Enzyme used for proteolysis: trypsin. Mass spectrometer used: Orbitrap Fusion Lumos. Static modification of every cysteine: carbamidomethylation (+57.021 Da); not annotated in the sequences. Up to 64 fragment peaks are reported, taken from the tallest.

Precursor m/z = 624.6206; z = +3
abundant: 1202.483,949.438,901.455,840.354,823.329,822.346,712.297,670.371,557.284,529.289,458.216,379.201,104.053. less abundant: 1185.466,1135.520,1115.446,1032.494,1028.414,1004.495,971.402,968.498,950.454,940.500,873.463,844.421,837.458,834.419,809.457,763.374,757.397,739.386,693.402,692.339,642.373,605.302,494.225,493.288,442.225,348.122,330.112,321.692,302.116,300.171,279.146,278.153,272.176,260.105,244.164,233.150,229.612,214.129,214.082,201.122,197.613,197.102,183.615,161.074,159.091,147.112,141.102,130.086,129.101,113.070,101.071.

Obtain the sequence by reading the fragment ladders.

The precursor's neutral mass is 1870.840 Da, given m/z 624.6206 and charge 3+.

The y-ion series, read from the C-terminus, with a start of 19.018 (water plus a proton):
y1 147.112: +128.094 = K
y2 278.153: +131.041 = M
y3 379.201: +101.048 = T
y4 494.225: +115.024 = D
y6 712.297: +218.072 = possibly A + M(+15.99), or M + S
y7 840.354: +128.057 = Q
y8 971.402: +131.048 = M
y9 1028.414: +57.012 = G
y10 1115.446: +87.032 = S
y11 1202.483: +87.037 = S
From the final y ion to the full peptide (MH+): 669.36 = a gap of unknown composition

b series, N-terminal end first, starting from the mass of a proton (1.007):
b2 214.129: +213.122 = possibly G + R, or N + V
b4 458.216: +244.087 = possibly D + E, or M(+15.99) + P
b5 557.284: +99.068 = V
b6 670.371: +113.087 = L/I
b7 757.397: +87.026 = S
b8 844.421: +87.024 = S
b9 901.455: +57.034 = G
b10 1032.494: +131.039 = M

Partial sequence: [213.122 Da][244.087 Da]VLSSGMQ[218.072 Da]DTMK. L stands for leucine or isoleucine, which have the same mass.

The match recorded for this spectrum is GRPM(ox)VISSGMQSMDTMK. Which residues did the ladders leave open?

- GR: calculated 213.123, observed 213.122
- PM(ox): calculated 244.088, observed 244.087
- SM: calculated 218.073, observed 218.072
Whole peptide: calculated 1870.841 Da, measured 1870.840.

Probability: 99%
Peak annotations:
147.112  y1
278.153  y2
379.201  y3
494.225  y4
712.297  y6
840.354  y7
971.402  y8
1028.414  y9
1115.446  y10
1202.483  y11
214.129  b2
458.216  b4
229.612  b4++
557.284  b5
279.146  b5++
670.371  b6
757.397  b7
844.421  b8
901.455  b9
1032.494  b10
129.101  y1-H2O
130.086  y1-NH3
822.346  y7-H2O
823.329  y7-NH3
1185.466  y11-NH3
197.102  b2-NH3
493.288  b5-CH4SO
693.402  b7-CH4SO
739.386  b7-H2O
837.458  b9-CH4SO
442.225  b9-H2O++
968.498  b10-CH4SO
529.289  a5
642.373  a6
873.463  a9
1004.495  a10
201.122  IS internal
260.105  MQ internal
330.112  MDT-H2O internal
348.122  MDT internal
101.071  Imm-Q
104.053  Imm-M